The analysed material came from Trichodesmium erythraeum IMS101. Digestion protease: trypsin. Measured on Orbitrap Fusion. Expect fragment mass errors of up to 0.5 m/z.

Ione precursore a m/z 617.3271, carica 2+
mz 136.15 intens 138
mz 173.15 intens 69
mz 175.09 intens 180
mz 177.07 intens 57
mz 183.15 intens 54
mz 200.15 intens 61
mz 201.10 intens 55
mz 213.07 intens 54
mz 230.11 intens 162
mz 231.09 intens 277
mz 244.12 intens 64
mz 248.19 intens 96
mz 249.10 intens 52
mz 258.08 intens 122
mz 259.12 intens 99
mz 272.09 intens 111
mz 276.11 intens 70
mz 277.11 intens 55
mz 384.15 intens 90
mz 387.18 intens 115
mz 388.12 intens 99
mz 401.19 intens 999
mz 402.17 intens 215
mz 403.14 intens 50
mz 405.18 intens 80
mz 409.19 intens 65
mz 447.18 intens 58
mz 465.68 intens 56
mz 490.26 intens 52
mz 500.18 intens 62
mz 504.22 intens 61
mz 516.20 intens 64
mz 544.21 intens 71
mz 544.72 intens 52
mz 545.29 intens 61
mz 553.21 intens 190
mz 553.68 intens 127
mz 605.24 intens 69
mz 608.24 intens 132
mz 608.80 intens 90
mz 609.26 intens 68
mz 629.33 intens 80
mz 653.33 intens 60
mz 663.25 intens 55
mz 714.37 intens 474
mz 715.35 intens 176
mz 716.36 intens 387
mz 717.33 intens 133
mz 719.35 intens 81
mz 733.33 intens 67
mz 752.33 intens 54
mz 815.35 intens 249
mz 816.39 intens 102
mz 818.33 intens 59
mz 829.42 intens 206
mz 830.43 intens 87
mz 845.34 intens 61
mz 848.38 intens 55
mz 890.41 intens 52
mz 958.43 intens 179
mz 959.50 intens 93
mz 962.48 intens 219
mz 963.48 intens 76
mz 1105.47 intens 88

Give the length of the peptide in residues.
It contains 11 residues.

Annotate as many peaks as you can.
173.15 -> b2, 175.09 -> y1, 244.12 -> a3, 272.09 -> b3, 401.19 -> b4-H2O, 402.17 -> b4-H2O M+1, 504.22 -> y4, 608.24 -> precursor-H2O 2+, 714.37 -> y6, 715.35 -> y6 M+1, 815.35 -> y7, 816.39 -> y7 M+1, 962.48 -> y8, 963.48 -> y8 M+1

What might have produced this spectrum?
- DGVFTPIISER (99%)

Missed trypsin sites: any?
No missed cleavages.

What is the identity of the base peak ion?
The signal at m/z 401.19 is annotated b4-H2O: the first 4 residues (DGVF), charge 1+ after loss of water.